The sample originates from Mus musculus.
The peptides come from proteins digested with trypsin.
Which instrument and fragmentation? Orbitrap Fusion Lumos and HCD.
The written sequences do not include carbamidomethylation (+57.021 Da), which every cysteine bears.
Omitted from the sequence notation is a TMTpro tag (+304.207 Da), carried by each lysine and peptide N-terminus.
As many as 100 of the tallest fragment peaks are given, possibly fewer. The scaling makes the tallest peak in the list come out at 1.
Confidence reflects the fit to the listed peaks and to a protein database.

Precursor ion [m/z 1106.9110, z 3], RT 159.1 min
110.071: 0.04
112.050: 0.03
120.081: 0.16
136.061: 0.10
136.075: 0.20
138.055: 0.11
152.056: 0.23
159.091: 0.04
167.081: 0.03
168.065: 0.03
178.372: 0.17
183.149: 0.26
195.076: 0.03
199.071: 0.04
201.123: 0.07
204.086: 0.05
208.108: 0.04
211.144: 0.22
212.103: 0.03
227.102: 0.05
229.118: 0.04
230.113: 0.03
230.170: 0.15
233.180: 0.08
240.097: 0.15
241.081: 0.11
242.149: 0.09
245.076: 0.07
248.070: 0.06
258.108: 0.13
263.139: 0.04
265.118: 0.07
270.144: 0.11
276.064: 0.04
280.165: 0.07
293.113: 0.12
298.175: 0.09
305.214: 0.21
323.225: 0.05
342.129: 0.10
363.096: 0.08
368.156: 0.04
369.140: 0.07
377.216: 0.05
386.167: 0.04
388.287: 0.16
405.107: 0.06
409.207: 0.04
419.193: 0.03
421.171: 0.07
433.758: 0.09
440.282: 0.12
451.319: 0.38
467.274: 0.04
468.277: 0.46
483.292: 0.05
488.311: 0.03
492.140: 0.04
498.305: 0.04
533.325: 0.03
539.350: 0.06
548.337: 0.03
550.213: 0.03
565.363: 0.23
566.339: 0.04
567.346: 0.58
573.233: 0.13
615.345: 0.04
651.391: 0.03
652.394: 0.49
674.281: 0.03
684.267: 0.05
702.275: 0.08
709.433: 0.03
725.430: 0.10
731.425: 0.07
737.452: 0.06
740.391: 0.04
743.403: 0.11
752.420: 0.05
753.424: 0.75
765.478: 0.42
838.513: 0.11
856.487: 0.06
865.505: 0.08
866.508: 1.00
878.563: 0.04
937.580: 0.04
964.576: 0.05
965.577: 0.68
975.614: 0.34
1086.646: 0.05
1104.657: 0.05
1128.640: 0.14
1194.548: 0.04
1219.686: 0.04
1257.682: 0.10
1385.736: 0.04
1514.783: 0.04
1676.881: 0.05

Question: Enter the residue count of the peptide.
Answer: Number of residues: 22.

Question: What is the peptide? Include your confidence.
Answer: YVWLVYEQEQPLSCDEPILSNK (confident)

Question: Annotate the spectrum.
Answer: Y immonium at 136.075, W immonium at 159.091, int PL-CO at 183.149, int LS at 201.123, int PL at 211.144, int EP at 227.102, int EQ-CO at 230.113, int EQ-H2O at 240.097, int DE at 245.076, int SC at 248.070, int EQ at 258.108, int VY at 263.139, int YE-CO at 265.118, int CD at 276.064, int PLS-H2O at 280.165, int YE at 293.113, int PLS at 298.175, intact tag at 305.214, int DEP at 342.129, int SCD at 363.096, int QEQ-H2O at 368.156, int QEQ at 386.167, int CDE at 405.107, int YEQ at 421.171, a1+ at 440.282, y1+ at 451.319, b1+ at 468.277, y6++ at 488.311, int SCDE at 492.140, int VWLV at 498.305, a2+ at 539.350, y2-NH3+ at 548.337, int YEQE at 550.213, y2+ at 565.363, b2+ at 567.346, int PLSCD at 573.233, y3+ at 652.394, int PLSCDE at 702.275, a3+ at 725.430, b3+ at 753.424, y4+ at 765.478, a4+ at 838.513, b4+ at 866.508, y5+ at 878.563, a5+ at 937.580, b5+ at 965.577, y6+ at 975.614, y7-H2O+ at 1086.646, y7+ at 1104.657, b6+ at 1128.640, y8+ at 1219.686, b7+ at 1257.682, b8+ at 1385.736, b9+ at 1514.783, y12+ at 1676.881

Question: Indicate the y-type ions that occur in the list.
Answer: y1, y2, y3, y4, y5, y6, y7, y8 and y12.

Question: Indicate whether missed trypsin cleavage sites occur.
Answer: No site was missed.

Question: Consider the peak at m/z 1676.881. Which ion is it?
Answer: The peak at m/z 1676.881 is y12+: the last 12 residues (PLSCDEPILSNK), charge 1+.

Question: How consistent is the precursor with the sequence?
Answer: Calculation gives m/z 1106.9119, hence an error of -0.8 ppm.